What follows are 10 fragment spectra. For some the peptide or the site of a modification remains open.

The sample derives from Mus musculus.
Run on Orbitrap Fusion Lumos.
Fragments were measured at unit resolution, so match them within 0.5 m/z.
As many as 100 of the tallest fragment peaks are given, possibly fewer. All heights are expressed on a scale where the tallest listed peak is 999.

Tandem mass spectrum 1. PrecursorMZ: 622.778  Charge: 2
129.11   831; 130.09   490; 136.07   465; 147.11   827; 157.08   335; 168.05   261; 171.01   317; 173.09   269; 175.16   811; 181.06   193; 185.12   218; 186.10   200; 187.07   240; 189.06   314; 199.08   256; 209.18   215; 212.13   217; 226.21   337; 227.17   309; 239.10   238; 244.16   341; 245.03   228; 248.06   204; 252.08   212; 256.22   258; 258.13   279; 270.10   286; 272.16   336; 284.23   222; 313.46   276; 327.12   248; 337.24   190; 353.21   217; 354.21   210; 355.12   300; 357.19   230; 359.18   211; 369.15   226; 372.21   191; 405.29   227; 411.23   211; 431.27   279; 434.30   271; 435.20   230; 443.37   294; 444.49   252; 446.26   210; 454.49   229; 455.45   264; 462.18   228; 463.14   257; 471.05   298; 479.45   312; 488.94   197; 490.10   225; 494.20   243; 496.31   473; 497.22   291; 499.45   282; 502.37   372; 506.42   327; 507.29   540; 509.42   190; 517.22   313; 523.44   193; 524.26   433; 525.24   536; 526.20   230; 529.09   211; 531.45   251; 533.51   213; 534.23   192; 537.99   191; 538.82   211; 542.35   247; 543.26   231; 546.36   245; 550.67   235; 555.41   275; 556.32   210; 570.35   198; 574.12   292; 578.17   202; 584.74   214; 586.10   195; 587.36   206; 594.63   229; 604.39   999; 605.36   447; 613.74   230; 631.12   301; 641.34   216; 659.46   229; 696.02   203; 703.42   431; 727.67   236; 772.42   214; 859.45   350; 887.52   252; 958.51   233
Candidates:
1. TSVSS[Phospho]VSASPSR | 65%
2. TSVS[Phospho]SVSASPSR | 35%
Annotation, taking the likeliest candidate:
157.08	y1-H2O
175.16	y1
189.06	b2
270.10	b3-H2O
357.19	b4-H2O
359.18	y3
446.26	y4
479.45	y9²⁺
517.22	y5
524.26	b5-H2O
542.35	b5
587.36	y6-NH3
604.39	y6
605.36	y6 isotope
613.74	precursor-H2O²⁺
641.34	b6
703.42	y7
772.42	y8-H3PO4
859.45	y9-H3PO4
958.51	y10-H3PO4

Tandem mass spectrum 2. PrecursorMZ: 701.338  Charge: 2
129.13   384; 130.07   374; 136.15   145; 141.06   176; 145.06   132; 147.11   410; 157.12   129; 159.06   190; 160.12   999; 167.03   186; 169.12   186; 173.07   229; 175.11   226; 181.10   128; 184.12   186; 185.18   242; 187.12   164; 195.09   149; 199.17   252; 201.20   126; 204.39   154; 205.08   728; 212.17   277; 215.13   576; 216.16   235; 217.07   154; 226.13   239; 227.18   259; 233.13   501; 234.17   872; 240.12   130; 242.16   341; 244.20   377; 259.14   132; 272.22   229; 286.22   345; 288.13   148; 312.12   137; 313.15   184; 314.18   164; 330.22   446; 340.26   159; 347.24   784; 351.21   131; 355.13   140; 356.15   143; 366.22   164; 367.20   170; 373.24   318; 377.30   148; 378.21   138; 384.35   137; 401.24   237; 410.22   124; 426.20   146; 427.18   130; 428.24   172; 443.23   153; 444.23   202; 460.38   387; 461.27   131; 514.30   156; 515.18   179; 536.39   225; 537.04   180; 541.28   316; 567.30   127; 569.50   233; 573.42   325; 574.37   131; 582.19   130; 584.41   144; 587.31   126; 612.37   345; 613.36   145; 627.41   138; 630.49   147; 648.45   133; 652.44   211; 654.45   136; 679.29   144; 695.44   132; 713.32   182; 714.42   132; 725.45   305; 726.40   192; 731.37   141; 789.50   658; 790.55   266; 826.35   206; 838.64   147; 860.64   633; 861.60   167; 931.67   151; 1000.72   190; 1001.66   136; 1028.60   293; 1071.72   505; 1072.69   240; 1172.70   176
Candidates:
1. MTAS[Phospho]AASELILSK | 90%
2. MT[Phospho]ASAASELILSK | 5%
Annotation, taking the likeliest candidate:
129.13	y1-H2O
147.11	y1
205.08	a2
215.13	b2-H2O
233.13	b2
234.17	y2
286.22	b3-H2O
330.22	y3-NH3
347.24	y3
373.24	b4-H3PO4
443.23	a4 or y4-NH3
444.23	b5-H3PO4
460.38	y4
461.27	y4 isotope
515.18	b6-H3PO4
573.42	y5
574.37	y5 isotope
652.44	precursor-H3PO4²⁺
731.37	b8-H3PO4
789.50	y7
790.55	y7 isotope
860.64	y8
861.60	y8 isotope
931.67	y9
1071.72	y11-H3PO4
1072.69	y11-H3PO4 isotope
1172.70	y12-H3PO4

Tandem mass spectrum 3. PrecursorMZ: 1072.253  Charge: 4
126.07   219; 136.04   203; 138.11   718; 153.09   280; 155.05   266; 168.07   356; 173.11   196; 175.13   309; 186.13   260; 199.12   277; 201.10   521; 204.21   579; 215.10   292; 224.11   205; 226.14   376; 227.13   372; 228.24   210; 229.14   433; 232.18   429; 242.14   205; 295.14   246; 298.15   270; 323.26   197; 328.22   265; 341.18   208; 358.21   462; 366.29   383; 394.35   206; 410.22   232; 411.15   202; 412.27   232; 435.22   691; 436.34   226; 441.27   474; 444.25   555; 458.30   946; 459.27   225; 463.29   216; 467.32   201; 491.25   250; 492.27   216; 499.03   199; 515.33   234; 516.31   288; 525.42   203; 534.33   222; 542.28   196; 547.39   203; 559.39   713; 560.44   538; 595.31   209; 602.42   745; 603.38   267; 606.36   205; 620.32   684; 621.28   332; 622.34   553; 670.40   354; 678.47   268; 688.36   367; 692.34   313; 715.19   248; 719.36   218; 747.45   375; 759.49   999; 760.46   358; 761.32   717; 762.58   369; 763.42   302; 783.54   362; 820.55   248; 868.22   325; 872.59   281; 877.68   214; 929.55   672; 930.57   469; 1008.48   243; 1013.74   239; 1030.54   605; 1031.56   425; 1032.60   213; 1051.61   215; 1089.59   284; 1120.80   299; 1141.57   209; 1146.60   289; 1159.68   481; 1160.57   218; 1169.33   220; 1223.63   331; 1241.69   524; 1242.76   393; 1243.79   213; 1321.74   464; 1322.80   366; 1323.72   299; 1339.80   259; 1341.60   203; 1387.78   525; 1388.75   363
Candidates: none found

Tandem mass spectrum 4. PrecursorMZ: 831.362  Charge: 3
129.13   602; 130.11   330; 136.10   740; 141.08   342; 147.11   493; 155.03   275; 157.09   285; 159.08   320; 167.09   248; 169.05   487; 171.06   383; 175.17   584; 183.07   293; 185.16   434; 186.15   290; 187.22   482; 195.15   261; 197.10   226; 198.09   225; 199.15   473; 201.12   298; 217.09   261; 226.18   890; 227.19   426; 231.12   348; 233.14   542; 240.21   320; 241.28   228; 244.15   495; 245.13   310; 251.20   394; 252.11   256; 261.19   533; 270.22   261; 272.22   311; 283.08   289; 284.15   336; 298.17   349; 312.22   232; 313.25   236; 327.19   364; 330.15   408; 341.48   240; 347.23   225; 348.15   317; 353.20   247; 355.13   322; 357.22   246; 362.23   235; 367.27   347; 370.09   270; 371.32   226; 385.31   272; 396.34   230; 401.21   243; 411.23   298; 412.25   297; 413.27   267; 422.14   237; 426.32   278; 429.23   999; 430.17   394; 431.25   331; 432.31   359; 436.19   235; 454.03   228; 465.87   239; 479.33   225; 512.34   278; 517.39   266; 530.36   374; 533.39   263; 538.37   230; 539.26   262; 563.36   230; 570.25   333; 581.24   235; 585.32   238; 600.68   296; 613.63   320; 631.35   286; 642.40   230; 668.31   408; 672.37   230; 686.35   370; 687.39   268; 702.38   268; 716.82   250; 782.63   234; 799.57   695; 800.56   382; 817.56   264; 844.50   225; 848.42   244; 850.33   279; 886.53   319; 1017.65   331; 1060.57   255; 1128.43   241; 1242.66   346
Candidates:
1. SSS[Phospho]LDMTPYSTPQMSPATTPANK | 30%
2. SSSLDMT[Phospho]PYSTPQMSPATTPANK | 30%
3. SS[Phospho]SLDMTPYSTPQMSPATTPANK | 15%
4. SSSLDMTPYS[Phospho]TPQMSPATTPANK | 10%
5. something else | 15%
Annotation, taking the likeliest candidate:
129.13	y1-H2O
136.10	Imm-Y
147.11	y1
157.09	b2-H2O
175.17	b2
244.15	b3-H3PO4
261.19	y2
357.22	b4-H3PO4
411.23	y4-H2O
429.23	y4
430.17	y4 isotope
512.34	y5-H2O
530.36	y5
570.25	b5
631.35	y6
672.37	y13²⁺
702.38	y7
799.57	y8
800.56	y8 isotope
886.53	y9
1017.65	y10
1242.66	y12

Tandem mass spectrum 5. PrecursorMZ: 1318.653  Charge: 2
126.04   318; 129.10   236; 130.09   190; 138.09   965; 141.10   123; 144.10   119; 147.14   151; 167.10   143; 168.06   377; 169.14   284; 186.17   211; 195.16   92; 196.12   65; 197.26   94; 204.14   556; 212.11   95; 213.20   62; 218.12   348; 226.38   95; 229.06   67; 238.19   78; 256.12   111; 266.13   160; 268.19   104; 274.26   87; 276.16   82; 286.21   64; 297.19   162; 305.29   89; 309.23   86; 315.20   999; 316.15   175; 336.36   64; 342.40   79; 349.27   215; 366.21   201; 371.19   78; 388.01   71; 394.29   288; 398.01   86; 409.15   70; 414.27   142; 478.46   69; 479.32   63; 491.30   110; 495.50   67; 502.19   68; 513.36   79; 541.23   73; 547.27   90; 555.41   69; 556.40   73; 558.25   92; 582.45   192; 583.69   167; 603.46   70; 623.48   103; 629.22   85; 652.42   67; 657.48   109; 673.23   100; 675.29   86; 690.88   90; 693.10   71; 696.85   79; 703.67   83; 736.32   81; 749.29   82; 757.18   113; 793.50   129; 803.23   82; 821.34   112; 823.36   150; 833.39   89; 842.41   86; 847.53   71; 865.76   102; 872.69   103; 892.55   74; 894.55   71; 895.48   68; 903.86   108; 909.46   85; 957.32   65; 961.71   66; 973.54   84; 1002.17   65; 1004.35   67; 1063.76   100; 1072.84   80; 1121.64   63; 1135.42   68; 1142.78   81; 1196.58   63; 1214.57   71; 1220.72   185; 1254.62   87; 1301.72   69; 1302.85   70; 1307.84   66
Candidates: none found

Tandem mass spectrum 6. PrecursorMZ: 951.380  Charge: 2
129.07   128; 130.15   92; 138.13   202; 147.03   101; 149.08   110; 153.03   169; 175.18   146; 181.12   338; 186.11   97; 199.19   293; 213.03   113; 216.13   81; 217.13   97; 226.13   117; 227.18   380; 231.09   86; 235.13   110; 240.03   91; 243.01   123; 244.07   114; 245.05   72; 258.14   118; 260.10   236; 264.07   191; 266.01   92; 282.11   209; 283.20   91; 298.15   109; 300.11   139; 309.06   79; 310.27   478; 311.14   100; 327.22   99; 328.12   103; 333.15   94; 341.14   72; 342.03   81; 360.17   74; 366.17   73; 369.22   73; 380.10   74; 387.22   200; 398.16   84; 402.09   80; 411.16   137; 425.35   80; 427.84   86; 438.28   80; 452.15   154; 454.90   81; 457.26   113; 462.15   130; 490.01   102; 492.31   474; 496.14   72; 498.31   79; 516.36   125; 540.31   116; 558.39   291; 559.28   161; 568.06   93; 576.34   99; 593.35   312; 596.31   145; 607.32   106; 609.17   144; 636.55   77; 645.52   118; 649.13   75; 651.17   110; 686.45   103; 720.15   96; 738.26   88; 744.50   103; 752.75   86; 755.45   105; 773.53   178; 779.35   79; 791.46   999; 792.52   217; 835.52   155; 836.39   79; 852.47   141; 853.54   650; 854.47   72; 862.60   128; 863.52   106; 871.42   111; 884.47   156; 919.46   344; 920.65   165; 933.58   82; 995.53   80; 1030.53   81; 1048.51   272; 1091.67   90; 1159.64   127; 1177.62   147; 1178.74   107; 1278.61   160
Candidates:
1. EST[Phospho]PETEEGAPTTSEEK | 90%
2. ES[Phospho]TPETEEGAPTTSEEK | 10%
Annotation, taking the likeliest candidate:
147.03	y1
199.19	b2-H2O
217.13	b2
258.14	y2-H2O
300.11	b3-H3PO4
380.10	b3-H2O
387.22	y3-H2O
398.16	b3
492.31	y4
576.34	y5-NH3
593.35	y5
596.31	a5
791.46	y7
792.52	y7 isotope
862.60	y8
919.46	y9
920.65	y9 isotope
1030.53	y10-H2O
1048.51	y10
1177.62	y11
1178.74	y11 isotope
1278.61	y12

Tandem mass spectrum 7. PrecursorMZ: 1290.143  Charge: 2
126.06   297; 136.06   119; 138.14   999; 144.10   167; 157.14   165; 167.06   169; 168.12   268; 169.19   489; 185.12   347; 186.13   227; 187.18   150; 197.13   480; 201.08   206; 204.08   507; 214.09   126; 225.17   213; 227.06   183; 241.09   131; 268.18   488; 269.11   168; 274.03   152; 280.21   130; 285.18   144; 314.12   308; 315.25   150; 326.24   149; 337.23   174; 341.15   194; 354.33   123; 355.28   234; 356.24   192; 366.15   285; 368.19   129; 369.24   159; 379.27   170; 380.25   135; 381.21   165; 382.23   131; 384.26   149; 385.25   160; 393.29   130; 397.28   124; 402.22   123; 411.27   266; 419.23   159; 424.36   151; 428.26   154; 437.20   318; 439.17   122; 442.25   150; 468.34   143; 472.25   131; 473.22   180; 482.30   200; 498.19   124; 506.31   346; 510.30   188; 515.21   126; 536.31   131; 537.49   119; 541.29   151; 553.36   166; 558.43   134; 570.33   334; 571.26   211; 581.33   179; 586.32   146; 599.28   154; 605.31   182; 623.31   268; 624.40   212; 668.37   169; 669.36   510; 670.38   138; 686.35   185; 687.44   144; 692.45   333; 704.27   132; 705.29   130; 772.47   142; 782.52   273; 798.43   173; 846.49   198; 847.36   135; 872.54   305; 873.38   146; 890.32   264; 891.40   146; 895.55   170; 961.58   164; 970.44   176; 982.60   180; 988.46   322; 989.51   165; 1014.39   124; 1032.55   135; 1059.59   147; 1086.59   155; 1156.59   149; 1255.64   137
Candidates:
1. LAEPVASSQVLIVAAAAPTS[Phospho]PDHSPA | 90%
2. LAEPVASSQVLIVAAAAPT[Phospho]SPDHSPA | 5%
Annotation, taking the likeliest candidate:
157.14	a2
167.06	b2-H2O
169.19	y2-H2O
185.12	b2
187.18	y2
274.03	y3
314.12	b3
393.29	b4-H2O
411.27	y4 or b4
482.30	a5
510.30	b5
553.36	a6
581.33	b6
605.31	y6-H2O
623.31	y6
668.37	b7
686.35	y14²⁺
692.45	y7-H3PO4
891.40	y8
970.44	y9-H2O
982.60	b10
988.46	y9
989.51	y9 isotope
1032.55	y11-H3PO4
1059.59	y10

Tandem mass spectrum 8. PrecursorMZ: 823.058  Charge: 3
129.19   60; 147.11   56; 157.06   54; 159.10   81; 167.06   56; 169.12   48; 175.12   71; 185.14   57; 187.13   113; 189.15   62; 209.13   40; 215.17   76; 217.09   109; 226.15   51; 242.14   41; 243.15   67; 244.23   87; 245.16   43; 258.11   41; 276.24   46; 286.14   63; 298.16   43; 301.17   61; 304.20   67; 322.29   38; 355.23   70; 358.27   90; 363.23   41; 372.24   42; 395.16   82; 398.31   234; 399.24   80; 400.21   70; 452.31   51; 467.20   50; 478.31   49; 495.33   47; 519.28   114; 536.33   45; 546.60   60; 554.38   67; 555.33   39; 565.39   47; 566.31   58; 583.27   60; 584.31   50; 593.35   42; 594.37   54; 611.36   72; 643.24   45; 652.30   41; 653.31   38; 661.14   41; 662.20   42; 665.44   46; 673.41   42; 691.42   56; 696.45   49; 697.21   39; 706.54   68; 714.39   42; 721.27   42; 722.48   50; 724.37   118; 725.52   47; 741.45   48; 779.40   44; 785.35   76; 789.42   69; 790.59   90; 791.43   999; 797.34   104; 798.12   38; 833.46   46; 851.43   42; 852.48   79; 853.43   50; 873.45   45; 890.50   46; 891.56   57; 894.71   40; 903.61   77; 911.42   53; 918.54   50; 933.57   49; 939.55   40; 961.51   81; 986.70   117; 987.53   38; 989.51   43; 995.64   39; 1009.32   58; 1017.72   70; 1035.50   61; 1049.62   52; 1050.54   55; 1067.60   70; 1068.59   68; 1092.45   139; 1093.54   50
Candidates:
1. SESVAHLQSQPSLNSIHSS[Phospho]PGPK | 90%
2. SESVAHLQSQPSLNSIHS[Phospho]SPGPK | 5%
Annotation, taking the likeliest candidate:
129.19	y1-H2O
147.11	y1
189.15	a2
217.09	b2
244.23	y2
286.14	b3-H2O
301.17	y3
304.20	b3
395.16	y7²⁺
398.31	y4
399.24	y4 isotope
554.38	y6-H3PO4
565.39	y5
593.35	b6-H2O
611.36	b6
691.42	y7-H3PO4
724.37	b7
725.52	b7 isotope
789.42	y7
790.59	precursor-H3PO4³⁺
852.48	b8
853.43	b8 isotope
891.56	y9-H3PO4
939.55	b9
986.70	b19-H3PO4²⁺
989.51	y9
1050.54	b10-NH3
1067.60	b10

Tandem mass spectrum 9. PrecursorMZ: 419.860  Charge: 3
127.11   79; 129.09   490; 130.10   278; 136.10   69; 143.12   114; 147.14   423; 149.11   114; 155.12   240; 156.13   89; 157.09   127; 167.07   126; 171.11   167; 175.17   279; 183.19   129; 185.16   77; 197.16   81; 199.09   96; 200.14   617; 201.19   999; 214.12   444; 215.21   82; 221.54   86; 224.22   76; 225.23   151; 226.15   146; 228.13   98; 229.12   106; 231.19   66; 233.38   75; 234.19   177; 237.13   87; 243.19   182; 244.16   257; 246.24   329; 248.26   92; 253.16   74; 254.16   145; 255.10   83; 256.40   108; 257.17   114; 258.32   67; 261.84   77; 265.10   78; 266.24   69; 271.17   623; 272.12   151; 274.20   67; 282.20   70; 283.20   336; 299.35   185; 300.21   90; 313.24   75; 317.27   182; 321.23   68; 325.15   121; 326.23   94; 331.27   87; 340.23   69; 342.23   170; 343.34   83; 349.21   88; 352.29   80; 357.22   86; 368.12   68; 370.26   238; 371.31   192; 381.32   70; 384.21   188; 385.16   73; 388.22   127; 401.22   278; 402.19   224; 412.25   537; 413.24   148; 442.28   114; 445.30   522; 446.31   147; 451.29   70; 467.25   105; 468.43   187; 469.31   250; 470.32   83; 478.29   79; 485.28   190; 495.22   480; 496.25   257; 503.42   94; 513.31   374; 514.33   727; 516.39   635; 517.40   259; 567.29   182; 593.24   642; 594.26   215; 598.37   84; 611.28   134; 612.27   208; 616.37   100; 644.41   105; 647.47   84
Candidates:
1. RGS[Phospho]ETMAGAAVK | 90%
2. RGSET[Phospho]MAGAAVK | 5%
Annotation, taking the likeliest candidate:
129.09	a1 or y1-H2O
147.14	y1
197.16	b2-NH3
214.12	b2
246.24	y2
283.20	b3-H3PO4
317.27	y3
370.26	y4-H2O
388.22	y4
412.25	b4-H3PO4
413.24	b4-H3PO4 isotope
445.30	y5
446.31	y5 isotope
513.31	b5-H3PO4
516.39	y6
517.40	y6 isotope
593.24	b5-H2O
611.28	b5
647.47	y7

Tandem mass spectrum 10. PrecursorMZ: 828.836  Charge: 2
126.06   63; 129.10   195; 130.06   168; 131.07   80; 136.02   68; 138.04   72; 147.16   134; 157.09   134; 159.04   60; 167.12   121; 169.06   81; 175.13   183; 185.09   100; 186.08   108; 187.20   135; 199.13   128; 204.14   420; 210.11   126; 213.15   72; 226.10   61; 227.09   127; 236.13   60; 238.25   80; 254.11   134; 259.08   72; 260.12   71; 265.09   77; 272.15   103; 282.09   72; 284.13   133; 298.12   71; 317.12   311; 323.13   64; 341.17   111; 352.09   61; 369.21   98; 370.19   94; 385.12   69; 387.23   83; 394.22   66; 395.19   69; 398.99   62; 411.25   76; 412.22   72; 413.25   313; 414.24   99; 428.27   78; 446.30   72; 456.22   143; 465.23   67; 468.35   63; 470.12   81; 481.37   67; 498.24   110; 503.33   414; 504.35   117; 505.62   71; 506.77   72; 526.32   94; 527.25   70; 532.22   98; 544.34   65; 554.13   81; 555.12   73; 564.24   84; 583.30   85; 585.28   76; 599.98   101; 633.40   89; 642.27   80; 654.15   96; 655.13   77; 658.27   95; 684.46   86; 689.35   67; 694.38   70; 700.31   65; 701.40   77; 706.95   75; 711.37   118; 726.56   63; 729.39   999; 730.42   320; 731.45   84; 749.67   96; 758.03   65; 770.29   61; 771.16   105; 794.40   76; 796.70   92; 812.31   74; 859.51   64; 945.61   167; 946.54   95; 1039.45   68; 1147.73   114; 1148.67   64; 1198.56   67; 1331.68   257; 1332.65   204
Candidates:
1. GTPS[Phospho]SSDSEPEGELGK | 40%
2. GTPSS[Phospho]SDSEPEGELGK | 25%
3. GT[Phospho]PSSSDSEPEGELGK | 20%
4. GTPSSS[Phospho]DSEPEGELGK | 10%
Annotation, taking the likeliest candidate:
129.10	y1-H2O
147.16	y1
159.04	b2
186.08	y2-H2O
187.20	y2-NH3
204.14	y2
238.25	b3-H2O
317.12	y3
395.19	a4
412.22	b5-H3PO4
428.27	y4-H2O
446.30	y4
503.33	y5
504.35	y5 isotope
694.38	b7-H2O
711.37	y7-H2O
729.39	y7
730.42	y7 isotope
945.61	y9
946.54	y9 isotope